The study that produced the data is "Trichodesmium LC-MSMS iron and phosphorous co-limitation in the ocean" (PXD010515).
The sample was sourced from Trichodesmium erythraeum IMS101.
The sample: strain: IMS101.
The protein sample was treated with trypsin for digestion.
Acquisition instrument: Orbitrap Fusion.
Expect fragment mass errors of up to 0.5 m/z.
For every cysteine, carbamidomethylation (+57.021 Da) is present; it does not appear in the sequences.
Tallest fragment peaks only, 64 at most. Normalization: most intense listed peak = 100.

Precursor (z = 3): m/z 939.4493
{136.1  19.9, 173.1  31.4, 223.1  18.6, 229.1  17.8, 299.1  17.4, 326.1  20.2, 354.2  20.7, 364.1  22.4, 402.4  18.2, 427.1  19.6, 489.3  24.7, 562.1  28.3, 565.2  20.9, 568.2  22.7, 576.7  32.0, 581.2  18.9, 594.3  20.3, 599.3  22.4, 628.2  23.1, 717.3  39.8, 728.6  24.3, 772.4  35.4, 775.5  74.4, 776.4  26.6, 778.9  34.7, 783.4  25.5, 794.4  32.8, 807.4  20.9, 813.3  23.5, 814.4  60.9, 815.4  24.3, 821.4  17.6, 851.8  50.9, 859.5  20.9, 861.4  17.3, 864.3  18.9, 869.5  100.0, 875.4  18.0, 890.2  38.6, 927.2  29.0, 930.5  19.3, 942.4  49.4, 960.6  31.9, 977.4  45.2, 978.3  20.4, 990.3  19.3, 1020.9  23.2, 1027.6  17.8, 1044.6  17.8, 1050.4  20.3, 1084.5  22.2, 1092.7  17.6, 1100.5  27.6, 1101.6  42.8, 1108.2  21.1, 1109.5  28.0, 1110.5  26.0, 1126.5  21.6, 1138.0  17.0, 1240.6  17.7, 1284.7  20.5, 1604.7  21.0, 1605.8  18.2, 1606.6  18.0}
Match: TPNNGDTVLDGKPAGTGEDYPSIDQVR
Confidence: 90%
Modifications: none; Monoisotopic mass: 2815.3260 Da; Matched intensity: 29%; From protein: Integrin, beta chain-like (Tery_1890, Q114C8); Residues the ladder does not order: T1-N4, T7-D10, P13-E18, S22-D24, Q25-R27
Peak annotations:
Imm-Y: 136.1
y3: 402.4
b4: 427.1
y8++: 489.3
b6-H2O: 581.2
b6: 599.3
y6: 717.3
y22+++: 778.9
y7: 814.4
y7 M+1: 815.4
y8: 977.4
y8 M+1: 978.3
b10: 1027.6
b11: 1084.5
y9: 1092.7
y21-H2O++: 1100.5
y21++: 1109.5
y15: 1604.7
y15 M+1: 1605.8